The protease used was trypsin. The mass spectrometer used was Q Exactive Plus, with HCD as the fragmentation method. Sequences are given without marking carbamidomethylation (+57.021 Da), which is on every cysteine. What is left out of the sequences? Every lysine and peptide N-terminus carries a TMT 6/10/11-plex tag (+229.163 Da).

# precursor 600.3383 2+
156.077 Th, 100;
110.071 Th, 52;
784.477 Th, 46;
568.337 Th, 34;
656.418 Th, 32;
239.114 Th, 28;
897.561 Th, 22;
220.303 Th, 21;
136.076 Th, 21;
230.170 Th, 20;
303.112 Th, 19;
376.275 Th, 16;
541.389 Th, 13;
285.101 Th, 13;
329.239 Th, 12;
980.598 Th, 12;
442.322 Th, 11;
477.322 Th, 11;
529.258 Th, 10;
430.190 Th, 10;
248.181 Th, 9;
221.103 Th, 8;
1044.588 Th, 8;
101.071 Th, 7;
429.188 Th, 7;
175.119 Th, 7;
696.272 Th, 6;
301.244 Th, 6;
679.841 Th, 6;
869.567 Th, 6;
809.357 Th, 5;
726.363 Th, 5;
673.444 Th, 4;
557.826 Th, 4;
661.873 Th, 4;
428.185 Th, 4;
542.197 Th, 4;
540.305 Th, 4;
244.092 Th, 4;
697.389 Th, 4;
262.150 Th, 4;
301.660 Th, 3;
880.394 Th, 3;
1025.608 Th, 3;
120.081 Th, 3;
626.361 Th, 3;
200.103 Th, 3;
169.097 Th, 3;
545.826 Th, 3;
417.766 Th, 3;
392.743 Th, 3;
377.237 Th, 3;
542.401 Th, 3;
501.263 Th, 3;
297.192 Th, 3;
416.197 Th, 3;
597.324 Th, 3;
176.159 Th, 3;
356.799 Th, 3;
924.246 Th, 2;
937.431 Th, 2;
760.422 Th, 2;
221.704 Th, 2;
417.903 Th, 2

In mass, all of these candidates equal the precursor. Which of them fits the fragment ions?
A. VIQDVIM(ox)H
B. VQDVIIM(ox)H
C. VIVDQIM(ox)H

C = VIVDQIM(ox)H. In terms of matched b and y ions, the counts are 8 for A, 7 for B and 10 for C.

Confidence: confident, 99%
Labelled peaks:
y1 156.077
y2 303.112
y3 416.197
b1 329.239
b2 442.322
b3 541.389
b4 656.418
b5 784.477
b6 897.561
b7 1044.588
y2-CH4SO 239.114
y2-H2O 285.101
b7-CH4SO 980.598
a1 301.244
a6 869.567
parent-CH4SO 2+ 568.337
internal-DQ 244.092
imm Q 101.071
imm H 110.071
tag ion 230.170